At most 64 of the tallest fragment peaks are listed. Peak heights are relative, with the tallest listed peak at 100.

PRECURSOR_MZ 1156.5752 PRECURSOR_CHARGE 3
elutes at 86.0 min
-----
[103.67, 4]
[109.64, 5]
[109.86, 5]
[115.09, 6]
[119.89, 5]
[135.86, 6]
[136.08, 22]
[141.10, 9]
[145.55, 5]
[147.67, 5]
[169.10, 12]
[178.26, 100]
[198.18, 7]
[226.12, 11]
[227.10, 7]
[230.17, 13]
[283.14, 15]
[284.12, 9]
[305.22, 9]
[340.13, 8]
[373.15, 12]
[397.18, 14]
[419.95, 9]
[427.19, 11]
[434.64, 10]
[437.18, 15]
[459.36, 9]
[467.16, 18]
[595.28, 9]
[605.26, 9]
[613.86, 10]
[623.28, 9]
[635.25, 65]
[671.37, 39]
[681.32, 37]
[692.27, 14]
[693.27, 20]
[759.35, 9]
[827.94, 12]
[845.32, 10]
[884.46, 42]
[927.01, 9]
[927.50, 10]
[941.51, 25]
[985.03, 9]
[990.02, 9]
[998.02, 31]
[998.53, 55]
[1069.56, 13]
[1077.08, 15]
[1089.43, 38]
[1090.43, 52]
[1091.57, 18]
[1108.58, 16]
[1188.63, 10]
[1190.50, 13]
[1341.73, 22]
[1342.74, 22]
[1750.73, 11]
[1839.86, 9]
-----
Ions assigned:
- 136.08: immonium Y
- 226.12: int(GPA)
- 283.14: int(GGPA)
- 284.12: int(PEG)
- 305.22: tag ion
- 427.19: int(PSQN)
- 467.16: y4
- 613.86: b5²⁺
- 635.25: y6
- 671.37: b6²⁺
- 681.32: b3
- 692.27: y7
- 884.46: b10²⁺
- 998.02: b12²⁺
- 998.53: b12²⁺ iso1
- 1089.43: y12
- 1341.73: b6
- 1342.74: b6 iso1
First choice: [TMTpro]-TC[Carbamidomethyl]DIK[TMTpro]DPSQNINWVVPEGGGGPAYN[Ammonia-loss]GM (35%) or another sequence or form (65%)
Observed mass: 3466.704 Da

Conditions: Organism: Mus musculus. Conditions of this sample: material: heart. Proteins were subjected to digestion with trypsin. Peptides were fragmented with HCD and the spectra were recorded on Orbitrap Fusion Lumos.